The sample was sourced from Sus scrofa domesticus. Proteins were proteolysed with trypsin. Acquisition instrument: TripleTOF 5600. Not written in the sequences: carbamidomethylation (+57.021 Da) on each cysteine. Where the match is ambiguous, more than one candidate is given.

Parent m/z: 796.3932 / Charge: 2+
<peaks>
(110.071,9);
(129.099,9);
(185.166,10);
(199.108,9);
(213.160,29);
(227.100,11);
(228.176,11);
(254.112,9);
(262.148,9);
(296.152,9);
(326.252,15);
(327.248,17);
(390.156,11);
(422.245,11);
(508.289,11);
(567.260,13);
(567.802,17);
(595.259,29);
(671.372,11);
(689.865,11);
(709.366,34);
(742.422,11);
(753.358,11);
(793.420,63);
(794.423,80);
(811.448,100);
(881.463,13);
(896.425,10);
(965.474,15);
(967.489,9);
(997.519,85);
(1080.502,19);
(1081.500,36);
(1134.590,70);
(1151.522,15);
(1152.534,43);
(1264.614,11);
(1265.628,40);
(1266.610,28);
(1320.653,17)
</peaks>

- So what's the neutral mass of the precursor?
  The m/z less the proton mass (1.00728), all multiplied by 2, is 1590.772 Da.

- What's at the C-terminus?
  R (arginine).

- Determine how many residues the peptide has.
  Residues: 13.

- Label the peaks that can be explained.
  110.07 immonium H, 254.11 b3-H2O, 508.29 y4, 567.80 y9++, 595.26 b5, 709.37 y11++, 794.42 y7-NH3, 811.45 y7, 997.52 y8, 1134.59 y9, 1320.65 y10

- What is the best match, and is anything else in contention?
  - SSPWHWGFVGIYR	99%

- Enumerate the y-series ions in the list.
  y4, y7, y8, y9, y10 and y11.

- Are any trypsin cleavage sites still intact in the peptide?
  No, none.

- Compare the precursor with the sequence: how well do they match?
  The calculated m/z comes out at 796.3939, for an error of -0.8 ppm.